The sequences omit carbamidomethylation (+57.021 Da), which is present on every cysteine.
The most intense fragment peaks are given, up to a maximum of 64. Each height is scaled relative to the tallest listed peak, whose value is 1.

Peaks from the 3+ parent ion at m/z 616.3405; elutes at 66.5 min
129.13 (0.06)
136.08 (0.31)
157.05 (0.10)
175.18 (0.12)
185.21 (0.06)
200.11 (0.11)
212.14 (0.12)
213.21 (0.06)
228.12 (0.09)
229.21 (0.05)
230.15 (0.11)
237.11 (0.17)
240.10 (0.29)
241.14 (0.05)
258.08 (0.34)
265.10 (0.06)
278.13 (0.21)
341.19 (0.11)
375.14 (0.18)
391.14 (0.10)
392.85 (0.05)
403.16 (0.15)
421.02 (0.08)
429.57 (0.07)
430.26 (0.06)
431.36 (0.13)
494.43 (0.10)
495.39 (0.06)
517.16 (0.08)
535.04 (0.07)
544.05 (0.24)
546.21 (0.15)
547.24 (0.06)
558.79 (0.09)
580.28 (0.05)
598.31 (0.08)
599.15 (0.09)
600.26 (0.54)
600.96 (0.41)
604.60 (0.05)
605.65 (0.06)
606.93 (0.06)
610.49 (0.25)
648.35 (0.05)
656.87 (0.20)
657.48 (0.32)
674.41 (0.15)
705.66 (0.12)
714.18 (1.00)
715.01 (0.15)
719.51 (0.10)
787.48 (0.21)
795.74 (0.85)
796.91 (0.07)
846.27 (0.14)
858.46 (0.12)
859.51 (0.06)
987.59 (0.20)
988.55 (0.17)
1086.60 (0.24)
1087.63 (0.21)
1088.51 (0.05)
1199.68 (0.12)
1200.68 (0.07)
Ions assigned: {"y1+ +R": 175.18, "y3+ +QK": 431.36, "y4+ +D": 546.21, "y5+ +K": 674.41, "y6+ +L": 787.48, "y7+ +A": 858.46, "y8+ +E": 987.59, "y8++": 494.43, "y9+ +V": 1086.60, "y9++": 544.05, "y10+ +I": 1199.68, "y10++": 600.26, "y11++ +I": 656.87, "y12++ +N": 714.18, "y13++ +Y": 795.74, "y14++ +T": 846.27, "b2+ +[Formyl]-GA": 157.05, "b3+ +T": 258.08, "b3-H2O+": 240.10, "b4-H2O+": 403.16, "b5-H2O+": 517.16, "a2+": 129.13, "a3+": 230.15, "precursor-H2O+++": 610.49, "Y immonium": 136.08, "y4+ iso1": 547.24, "y7+ iso1": 859.51, "y10+ iso1": 1200.68}
Candidates:
#1 [Formyl]-GATYNIIVEALKDQKR (0.85)
#2 something else (0.15)
PTMs: formylation on the N-terminus; Calculated monoisotopic mass: 1845.9949 Da; Explained intensity: 62%; Bond coverage: 13 of 15; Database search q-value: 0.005; Stretches of unproven order: G1-A2, Q14-K15

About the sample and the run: Taxon: Sus scrofa domesticus. Experimental condition: strain: Duroc; material: seminal plasma extracellular vesicles; method: nano-LC C18, Orbitrap Fusion Lumos, positive mode, data-dependent acquisition. Cleaved with trypsin. Tandem mass spectra were obtained by HCD. Expect fragment mass errors of up to 0.5 m/z.